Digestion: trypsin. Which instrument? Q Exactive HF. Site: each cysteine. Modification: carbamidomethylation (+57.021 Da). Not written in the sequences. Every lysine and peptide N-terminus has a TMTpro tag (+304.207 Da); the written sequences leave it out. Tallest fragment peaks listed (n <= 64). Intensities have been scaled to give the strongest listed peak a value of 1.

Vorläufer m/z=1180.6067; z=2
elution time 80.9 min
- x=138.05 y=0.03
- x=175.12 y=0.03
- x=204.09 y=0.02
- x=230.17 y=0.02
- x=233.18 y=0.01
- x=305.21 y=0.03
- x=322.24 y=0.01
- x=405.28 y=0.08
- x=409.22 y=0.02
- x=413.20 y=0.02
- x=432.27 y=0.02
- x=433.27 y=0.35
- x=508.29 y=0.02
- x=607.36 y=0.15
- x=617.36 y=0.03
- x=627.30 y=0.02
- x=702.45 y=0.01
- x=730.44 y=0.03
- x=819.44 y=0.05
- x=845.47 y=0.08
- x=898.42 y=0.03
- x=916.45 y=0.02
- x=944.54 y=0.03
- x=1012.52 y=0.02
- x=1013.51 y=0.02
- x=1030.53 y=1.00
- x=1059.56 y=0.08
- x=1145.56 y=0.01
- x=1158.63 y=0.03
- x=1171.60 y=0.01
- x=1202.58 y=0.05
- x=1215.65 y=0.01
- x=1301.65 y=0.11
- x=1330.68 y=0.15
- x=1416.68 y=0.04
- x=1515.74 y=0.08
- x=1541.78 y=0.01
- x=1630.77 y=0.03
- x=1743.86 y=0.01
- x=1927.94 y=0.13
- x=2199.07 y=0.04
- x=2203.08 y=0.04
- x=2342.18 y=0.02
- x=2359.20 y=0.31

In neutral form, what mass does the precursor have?
By the relation M = (m/z − 1.00728) × 2, M is 2359.199 Da.

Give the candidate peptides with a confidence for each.
QPSLDVDVGDPNPDVVSFR (high, 99%)

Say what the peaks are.
1030.53 -> y9; 433.27 -> b1; 607.36 -> y5; 1330.68 -> b10; 1927.94 -> y18; 1301.65 -> y12; 1059.56 -> b7; 845.47 -> b5; 405.28 -> a1; 1515.74 -> y14; 819.44 -> y7; 1202.58 -> y11; 1416.68 -> y13; 305.21 -> tag ion; 1158.63 -> b8; 175.12 -> y1; 944.54 -> b6; 1630.77 -> y15; 617.36 -> b3; 730.44 -> b4; 1013.51 -> y9-NH3; 508.29 -> y4; 413.20 -> int PSLD; 409.22 -> y3; 627.30 -> int PSLDVD; 1012.52 -> y9-H2O; 916.45 -> y8-NH3; 1541.78 -> b12; 1145.56 -> y10; 1171.60 -> p-H2O²⁺; 1215.65 -> b9; 1743.86 -> y16; 702.45 -> a4

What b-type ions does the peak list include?
b1, b3, b4, b5, b6, b7, b8, b9, b10 and b12.